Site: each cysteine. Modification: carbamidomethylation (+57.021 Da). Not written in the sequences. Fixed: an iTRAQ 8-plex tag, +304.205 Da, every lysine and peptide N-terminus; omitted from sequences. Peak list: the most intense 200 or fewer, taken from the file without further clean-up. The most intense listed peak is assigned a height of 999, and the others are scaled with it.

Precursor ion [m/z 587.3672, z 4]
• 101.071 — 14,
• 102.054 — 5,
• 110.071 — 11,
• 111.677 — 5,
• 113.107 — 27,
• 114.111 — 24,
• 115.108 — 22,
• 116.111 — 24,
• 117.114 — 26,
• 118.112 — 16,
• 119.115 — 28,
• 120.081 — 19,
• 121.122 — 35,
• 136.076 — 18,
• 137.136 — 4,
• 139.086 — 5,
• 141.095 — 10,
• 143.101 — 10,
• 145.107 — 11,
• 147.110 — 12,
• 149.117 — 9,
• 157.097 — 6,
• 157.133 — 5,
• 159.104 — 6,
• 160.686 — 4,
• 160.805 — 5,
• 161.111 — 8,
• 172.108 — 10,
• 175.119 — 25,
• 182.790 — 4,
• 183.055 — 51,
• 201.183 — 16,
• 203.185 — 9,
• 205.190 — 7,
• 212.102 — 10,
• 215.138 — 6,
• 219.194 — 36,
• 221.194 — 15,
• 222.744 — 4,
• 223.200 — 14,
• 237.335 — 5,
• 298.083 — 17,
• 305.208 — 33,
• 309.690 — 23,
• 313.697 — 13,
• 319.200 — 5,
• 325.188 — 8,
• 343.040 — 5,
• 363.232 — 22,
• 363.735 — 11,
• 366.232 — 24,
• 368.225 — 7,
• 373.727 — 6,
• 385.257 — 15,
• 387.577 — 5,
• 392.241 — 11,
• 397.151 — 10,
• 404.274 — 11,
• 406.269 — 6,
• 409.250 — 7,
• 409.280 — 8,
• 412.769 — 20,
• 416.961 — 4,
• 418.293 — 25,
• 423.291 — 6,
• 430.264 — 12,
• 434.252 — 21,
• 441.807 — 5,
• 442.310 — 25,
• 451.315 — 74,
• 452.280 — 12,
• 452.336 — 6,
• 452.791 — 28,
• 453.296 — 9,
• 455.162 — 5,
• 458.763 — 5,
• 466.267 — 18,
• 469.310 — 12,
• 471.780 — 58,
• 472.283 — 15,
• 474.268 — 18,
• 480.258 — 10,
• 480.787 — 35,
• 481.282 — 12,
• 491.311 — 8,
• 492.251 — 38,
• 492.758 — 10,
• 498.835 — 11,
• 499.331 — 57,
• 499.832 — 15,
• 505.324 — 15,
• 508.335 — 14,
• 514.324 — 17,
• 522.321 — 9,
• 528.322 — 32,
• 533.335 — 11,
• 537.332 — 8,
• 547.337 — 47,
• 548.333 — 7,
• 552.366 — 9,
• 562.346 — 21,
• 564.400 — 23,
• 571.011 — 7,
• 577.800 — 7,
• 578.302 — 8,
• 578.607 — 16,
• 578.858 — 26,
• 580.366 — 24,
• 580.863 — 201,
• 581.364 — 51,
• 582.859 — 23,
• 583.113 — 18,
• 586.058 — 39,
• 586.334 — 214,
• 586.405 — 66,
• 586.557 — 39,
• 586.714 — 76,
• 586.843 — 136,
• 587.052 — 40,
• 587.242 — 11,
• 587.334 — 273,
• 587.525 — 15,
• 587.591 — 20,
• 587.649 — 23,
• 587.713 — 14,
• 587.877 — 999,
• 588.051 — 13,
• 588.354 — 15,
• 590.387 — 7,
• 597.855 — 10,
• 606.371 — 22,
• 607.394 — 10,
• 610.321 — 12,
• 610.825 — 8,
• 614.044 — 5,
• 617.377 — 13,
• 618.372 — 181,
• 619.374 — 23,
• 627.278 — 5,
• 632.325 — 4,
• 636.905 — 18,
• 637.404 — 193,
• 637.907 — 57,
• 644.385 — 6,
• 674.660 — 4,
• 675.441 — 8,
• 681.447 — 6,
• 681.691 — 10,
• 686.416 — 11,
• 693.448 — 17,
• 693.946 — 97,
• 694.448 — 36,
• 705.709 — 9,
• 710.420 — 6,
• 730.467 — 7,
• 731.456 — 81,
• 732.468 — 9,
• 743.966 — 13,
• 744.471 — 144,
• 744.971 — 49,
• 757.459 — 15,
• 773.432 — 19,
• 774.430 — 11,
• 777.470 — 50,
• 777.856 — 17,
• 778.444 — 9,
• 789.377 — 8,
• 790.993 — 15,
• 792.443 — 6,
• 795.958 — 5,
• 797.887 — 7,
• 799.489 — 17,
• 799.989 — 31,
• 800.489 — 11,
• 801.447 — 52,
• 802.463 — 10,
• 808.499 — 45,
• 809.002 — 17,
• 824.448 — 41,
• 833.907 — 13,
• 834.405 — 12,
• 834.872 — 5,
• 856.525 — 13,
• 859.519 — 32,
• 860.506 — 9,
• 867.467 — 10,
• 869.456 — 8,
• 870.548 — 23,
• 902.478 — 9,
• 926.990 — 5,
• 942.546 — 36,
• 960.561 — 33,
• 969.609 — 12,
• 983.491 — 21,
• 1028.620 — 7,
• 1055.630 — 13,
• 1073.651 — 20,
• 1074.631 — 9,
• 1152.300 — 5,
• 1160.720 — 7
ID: Q(deam)LALQTLIYNKK [0.99]
Molecular formula: C87[13C]21H184N25[15N]3O28
Cleavages seen: 11 of 11
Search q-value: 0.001
Protein: Large ribosomal subunit protein uL4c (rpl4, A0T0H9)
Location: 112-123
Interpreted peaks: 580.863 y4(2+); 637.404 y5(2+); 618.372 b3; 744.471 y7(2+); 693.946 y6(2+); 731.456 b4; 451.315 y1; 499.331 y3(2+); 637.907 y5(2+) M+1; 581.364 y4(2+) M+1; 744.971 y7(2+) M+1; 547.337 b2; 808.499 y8(2+); 694.448 y6(2+) M+1; 942.546 b6-H2O; 121.122 reporter; 305.208 intact tag; 960.561 b6; 859.519 b5; 799.989 y8-NH3(2+); 119.115 reporter; 113.107 reporter; 117.114 reporter; 442.310 y2(2+); 116.111 reporter; 114.111 reporter; 619.374 b3 M+1; 582.859 precursor-H2O(4+); 115.108 reporter; 434.252 b1; 1073.651 b7; 583.113 precursor-NH3(4+); 136.076 immonium Y; 809.002 y8(2+) M+1; 799.489 y8-H2O(2+); 118.112 reporter; 499.832 y3(2+) M+1; 101.071 immonium Q; 856.525 y9-NH3(2+); 1055.630 b7-H2O; 800.489 y8-NH3(2+) M+1; 1160.720 y4; 215.138 int TL; 387.577 y4(3+)

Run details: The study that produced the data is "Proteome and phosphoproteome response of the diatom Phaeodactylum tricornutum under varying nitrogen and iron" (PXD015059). Taxon: Phaeodactylum tricornutum. Sample conditions: material: cells. Cleaved with trypsin. The mass spectrometer used for acquisition was LTQ Orbitrap Velos.